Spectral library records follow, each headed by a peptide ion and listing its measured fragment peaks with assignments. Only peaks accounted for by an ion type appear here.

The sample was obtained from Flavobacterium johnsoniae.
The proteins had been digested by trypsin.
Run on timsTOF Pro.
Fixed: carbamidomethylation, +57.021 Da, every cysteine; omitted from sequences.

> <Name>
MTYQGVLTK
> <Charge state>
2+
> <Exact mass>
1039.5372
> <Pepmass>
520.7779
Ion m/z  intensity  Annotation
215.088  3  b2-18
237.125  3  internal-TY-28
248.161  8  y2
265.117  6  internal-TY
343.239  4  y3-18
361.247  4  y3
446.248  4  y8-18^2+
460.317  12  y4
517.335  57  y5
628.368  20  y6-17
645.393  26  y6
790.443  7  y7-18
791.428  3  y7-17
808.456  100  y7
891.500  11  y8-18
909.499  12  y8
Match confidence: confident

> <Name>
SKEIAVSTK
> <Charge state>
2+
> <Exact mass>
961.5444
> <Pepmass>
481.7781
Ion m/z  intensity  Annotation
314.170  7  internal-EIA
327.167  2  b3-18
335.191  16  y3
345.178  12  b3
430.266  3  a4
434.264  10  y4
458.264  7  b4
487.284  3  y5-18
505.298  28  y5
529.291  2  b5
600.364  5  y6-18
618.379  35  y6
628.364  5  b6
715.409  3  b7
729.413  17  y7-18
747.425  100  y7
798.448  5  b8-18
816.439  3  b8
875.522  32  y8
962.549  90  prec
Match confidence: confident